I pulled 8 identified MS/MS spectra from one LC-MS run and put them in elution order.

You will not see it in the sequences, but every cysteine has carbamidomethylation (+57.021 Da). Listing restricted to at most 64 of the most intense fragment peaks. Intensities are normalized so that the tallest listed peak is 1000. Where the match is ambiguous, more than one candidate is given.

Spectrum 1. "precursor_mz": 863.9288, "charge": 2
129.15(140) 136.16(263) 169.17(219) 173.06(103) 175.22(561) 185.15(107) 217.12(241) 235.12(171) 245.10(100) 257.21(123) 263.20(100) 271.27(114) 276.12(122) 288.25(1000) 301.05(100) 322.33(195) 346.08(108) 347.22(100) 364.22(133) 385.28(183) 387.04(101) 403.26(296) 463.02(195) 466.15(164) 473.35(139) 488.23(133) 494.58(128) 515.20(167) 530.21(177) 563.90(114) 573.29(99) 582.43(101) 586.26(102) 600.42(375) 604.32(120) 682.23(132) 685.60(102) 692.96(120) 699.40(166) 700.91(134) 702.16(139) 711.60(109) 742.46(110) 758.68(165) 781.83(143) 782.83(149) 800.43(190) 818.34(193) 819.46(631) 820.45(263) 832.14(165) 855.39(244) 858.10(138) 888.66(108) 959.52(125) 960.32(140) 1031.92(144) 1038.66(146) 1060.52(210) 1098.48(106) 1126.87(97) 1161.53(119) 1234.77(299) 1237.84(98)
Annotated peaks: 600.42 [y6], 699.40 [y7 +V], 959.52 [y9 +LM[Oxidation]], 1060.52 [y10 +T], 1161.53 [y11 +T], 245.10 [b2 +LM], 346.08 [b3 +T], 403.26 [b4 +G], 129.15 [y1-H2O], 582.43 [y6-H2O], 385.28 [b4-H2O], 217.12 [a2], 136.16 [imm. Y]
Best hit: LMTGYTTLM[Oxidation]VTGTHGK (near certain)
Molecular formula: C74H123N19O24S2

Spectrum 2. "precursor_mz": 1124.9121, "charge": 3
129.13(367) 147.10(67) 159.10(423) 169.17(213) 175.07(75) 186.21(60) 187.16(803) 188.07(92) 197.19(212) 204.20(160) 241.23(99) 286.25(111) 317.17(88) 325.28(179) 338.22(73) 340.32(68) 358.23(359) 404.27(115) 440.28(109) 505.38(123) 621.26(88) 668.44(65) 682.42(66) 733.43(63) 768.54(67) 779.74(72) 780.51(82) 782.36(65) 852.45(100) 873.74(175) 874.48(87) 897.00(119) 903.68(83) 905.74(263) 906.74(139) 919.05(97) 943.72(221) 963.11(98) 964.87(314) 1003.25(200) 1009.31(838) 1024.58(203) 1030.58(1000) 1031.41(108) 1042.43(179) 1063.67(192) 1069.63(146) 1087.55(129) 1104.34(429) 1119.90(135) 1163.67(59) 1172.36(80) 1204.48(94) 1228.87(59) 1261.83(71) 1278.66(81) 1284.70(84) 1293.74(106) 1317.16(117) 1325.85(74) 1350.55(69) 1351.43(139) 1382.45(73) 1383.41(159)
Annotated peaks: 147.10 [y1 +K], 204.20 [y2 +G], 317.17 [y3 +L], 404.27 [y4 +S], 733.43 [y7 +TVE], 779.74 [y14^2], 905.74 [y16^2 +HD], 963.11 [y17^2 +D], 1382.45 [y25^2], 964.87 [y26^3 +K], 187.16 [b2 +SV], 286.25 [b3 +V], 1024.58 [b10], 668.44 [b13^2 +LVV], 782.36 [b15^2 +LD], 129.13 [y1-H2O], 186.21 [y2-H2O], 874.48 [y9-NH3], 169.17 [b2-H2O], 159.10 [a2]
Best hit: SVVPVKDQNGLVVLDHDEHM[Oxidation]RPGTTVESLGK (very likely)
Molecular formula: C144H238N42O49S

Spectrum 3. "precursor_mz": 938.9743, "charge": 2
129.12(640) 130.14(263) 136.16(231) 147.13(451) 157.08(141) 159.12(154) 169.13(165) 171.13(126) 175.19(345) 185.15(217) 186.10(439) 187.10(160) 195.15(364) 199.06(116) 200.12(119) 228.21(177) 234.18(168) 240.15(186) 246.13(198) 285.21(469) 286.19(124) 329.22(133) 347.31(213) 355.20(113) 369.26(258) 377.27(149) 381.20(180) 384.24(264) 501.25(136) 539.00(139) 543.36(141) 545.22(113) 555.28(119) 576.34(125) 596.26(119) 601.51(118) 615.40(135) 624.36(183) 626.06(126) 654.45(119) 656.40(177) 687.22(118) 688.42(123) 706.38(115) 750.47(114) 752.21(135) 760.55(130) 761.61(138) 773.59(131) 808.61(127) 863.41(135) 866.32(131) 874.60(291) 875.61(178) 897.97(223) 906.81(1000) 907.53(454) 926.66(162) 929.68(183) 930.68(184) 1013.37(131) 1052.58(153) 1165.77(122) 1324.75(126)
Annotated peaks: 175.19 [y1 +R], 369.26 [y3 +GH], 555.28 [y5 +AD], 656.40 [y6 +T], 1324.75 [y13], 195.15 [b2 +GH], 381.20 [b3 +W], 624.36 [b6 +TAA], 157.08 [y1-H2O], 596.26 [a6], 159.12 [imm. W]
Best hit: GHWTAAQLLTAATADGHR (near certain)
Molecular formula: C81H125N27O25

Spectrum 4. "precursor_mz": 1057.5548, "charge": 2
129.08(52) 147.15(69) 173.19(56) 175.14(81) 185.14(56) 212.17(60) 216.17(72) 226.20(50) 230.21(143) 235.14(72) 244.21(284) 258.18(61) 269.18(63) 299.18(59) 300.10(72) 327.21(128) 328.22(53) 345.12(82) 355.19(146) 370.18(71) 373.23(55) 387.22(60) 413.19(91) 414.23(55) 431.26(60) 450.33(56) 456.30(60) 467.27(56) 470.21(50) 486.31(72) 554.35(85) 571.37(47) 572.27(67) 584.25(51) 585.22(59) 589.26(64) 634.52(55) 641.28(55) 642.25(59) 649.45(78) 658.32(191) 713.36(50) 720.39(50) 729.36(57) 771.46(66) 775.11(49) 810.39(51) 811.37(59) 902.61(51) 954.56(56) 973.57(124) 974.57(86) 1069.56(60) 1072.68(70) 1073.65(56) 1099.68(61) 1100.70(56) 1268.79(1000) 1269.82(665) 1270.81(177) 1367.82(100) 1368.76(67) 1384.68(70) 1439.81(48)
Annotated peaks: 175.14 [y1 +R], 771.46 [y8], 902.61 [y9 +M], 973.57 [y10 +A], 1072.68 [y11 +V], 1268.79 [y13 +PV], 1367.82 [y14 +V], 589.26 [b6], 470.21 [y4-NH3], 641.28 [y7-NH3], 269.18 [b3-H2O], 370.18 [b4-H2O], 571.37 [b6-H2O], 572.27 [b6-NH3], 729.36 [b8-H2O], 1439.81 [b15-NH3], 658.32 [b7-H2O or y7], 974.57 [y10 M+1], 1073.65 [y11 M+1], 1269.82 [y13 M+1], 1368.76 [y14 M+1]
Best hit: ASQTNSSAVPVVAMIGGGQLAR (very likely)
Molecular formula: C88H152N28O30S

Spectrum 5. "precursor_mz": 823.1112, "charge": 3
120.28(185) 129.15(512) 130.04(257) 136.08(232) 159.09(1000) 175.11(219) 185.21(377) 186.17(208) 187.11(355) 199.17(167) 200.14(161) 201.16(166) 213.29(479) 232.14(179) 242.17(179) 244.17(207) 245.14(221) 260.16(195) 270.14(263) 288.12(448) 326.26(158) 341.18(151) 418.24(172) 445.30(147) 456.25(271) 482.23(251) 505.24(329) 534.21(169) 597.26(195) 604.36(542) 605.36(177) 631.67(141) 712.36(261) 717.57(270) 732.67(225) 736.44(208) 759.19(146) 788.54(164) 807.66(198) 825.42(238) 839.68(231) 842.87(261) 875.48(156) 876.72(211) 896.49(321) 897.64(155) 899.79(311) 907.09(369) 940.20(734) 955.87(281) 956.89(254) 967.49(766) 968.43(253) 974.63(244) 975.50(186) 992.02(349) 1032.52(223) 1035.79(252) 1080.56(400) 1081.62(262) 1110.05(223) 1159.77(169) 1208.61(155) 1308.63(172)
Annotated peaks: 175.11 [y1 +R], 232.14 [y2 +G], 418.24 [y4 +SV], 505.24 [y5 +S], 604.36 [y6 +V], 717.57 [y7 +I], 788.54 [y8 +A], 1032.52 [y10 +DE], 1308.63 [y12 +FE], 199.17 [b2 +VV], 213.29 [b4^2 +LL], 875.48 [b8], 974.63 [b9 +V], 1159.77 [b11 +GQ], 120.28 [imm. F], 605.36 [y6 M+1], 975.50 [b9 M+1]
Best hit: VVLLVHDVVGQFEDEAIVSSVGR (near certain)
Molecular formula: C110H179N29O35

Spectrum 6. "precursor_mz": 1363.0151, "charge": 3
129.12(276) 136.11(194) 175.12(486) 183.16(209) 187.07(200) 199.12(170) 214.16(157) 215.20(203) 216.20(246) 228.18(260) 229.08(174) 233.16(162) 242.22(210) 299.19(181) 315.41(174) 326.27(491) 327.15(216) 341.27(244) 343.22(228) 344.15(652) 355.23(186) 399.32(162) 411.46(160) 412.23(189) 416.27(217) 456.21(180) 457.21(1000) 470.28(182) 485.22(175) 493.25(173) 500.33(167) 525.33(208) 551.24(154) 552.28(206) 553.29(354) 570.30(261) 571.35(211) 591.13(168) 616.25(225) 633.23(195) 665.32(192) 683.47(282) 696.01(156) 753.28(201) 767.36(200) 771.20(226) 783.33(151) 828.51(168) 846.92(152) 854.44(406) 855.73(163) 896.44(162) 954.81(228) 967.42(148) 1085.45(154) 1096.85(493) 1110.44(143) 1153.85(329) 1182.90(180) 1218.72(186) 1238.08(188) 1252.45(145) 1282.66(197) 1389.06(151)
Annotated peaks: 175.12 [y1 +R], 616.25 [y5], 753.28 [y6 +H], 854.44 [y7 +T], 967.42 [y8 +L], 1282.66 [y10 +EW], 1096.85 [y18^2], 1153.85 [y19^2 +D], 216.20 [b2 +NT], 344.15 [b3 +Q], 457.21 [b4 +L], 570.30 [b5 +L], 683.47 [b6 +L], 199.12 [b2-NH3], 552.28 [b5-H2O], 553.29 [b5-NH3], 470.28 [y4-H2O or b8^2], 136.11 [imm. Y]
Best hit: NTQLLLQQESGTTRPIDPWGGSYYVEWLTHQLAER (very likely)
Molecular formula: C183H276N50O57

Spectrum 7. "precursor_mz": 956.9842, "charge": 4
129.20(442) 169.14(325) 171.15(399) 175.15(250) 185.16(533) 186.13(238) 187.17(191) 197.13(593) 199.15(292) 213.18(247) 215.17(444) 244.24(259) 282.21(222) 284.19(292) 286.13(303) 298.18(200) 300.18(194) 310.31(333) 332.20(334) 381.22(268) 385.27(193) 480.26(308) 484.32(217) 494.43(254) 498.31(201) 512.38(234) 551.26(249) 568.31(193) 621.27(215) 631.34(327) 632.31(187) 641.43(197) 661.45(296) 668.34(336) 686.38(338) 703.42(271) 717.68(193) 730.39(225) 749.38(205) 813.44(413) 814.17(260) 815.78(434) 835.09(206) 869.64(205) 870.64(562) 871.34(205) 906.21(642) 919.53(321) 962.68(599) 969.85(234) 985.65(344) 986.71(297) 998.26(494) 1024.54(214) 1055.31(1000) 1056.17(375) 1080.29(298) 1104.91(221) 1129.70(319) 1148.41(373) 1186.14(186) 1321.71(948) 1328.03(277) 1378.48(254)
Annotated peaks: 332.20 [y4], 631.34 [y7 +NNA], 730.39 [y8 +V], 835.09 [y16^2], 870.64 [y17^2 +A], 906.21 [y18^2 +A], 962.68 [y19^2 +L], 998.26 [y20^2 +A], 1055.31 [y21^2 +N], 1104.91 [y22^2 +V], 1148.41 [y23^2 +S], 1328.03 [y26^2 +DDE], 1378.48 [y27^2 +T], 919.53 [y27^3], 1080.29 [y32^3], 686.38 [b7], 129.20 [y1-H2O], 385.27 [y5-H2O], 498.31 [b5-H2O], 668.34 [b7-H2O], 215.17 [a2]
Best hit: EIDGTAVVADVTDDESVNALAAQLDRVDVLVNNAGGAK (very likely)
Molecular formula: C160H266N46O62

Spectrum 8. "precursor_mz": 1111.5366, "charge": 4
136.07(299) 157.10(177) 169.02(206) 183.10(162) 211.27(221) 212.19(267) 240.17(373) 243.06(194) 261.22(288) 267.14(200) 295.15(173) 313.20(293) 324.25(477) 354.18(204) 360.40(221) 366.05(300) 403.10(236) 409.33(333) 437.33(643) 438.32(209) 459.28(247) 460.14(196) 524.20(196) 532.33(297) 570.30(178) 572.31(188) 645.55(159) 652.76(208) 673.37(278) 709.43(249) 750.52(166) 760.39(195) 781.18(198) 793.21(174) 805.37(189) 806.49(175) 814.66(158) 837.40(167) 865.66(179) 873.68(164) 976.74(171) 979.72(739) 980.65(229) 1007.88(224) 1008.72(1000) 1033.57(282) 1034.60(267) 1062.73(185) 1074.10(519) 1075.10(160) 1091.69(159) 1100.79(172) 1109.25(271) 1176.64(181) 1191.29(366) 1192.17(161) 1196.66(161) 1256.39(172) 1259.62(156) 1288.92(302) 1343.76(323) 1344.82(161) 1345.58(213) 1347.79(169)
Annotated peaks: 532.33 [y4], 324.25 [y5^2 +D], 805.37 [y7 +GT], 1033.57 [y9 +NN], 1196.66 [y10 +Y], 1343.76 [y11 +F], 979.72 [y17^2], 1109.25 [y20^2 +AMG], 1256.39 [y22^2 +MY], 313.20 [b3 +ALQ], 570.30 [b5 +WA], 1062.73 [b9], 1288.92 [b11 +IL], 673.37 [b12^2 +G], 814.66 [b15^2 +ANP], 295.15 [b3-H2O], 157.10 [a2 or b3^2], 403.10 [y3 or y7^2], 136.07 [imm. Y], 1344.82 [y11 M+1]
Best hit: ALQWALIEHILGANPAAYMYAMGPGMSEIFYNNGTDEQKK (very likely)
Molecular formula: C200H300N50O59S3

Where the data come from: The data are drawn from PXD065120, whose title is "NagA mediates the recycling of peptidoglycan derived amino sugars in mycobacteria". Derived from Mycolicibacterium smegmatis. Sample details: material: whole cells; medium: Middlebrook 7H9; time: mid-exponential phase (OD600 0.8); genotype: wild type. Proteins were subjected to digestion with trypsin. For these measurements the instrument was Orbitrap Fusion. Fragment tolerance: 0.5 m/z.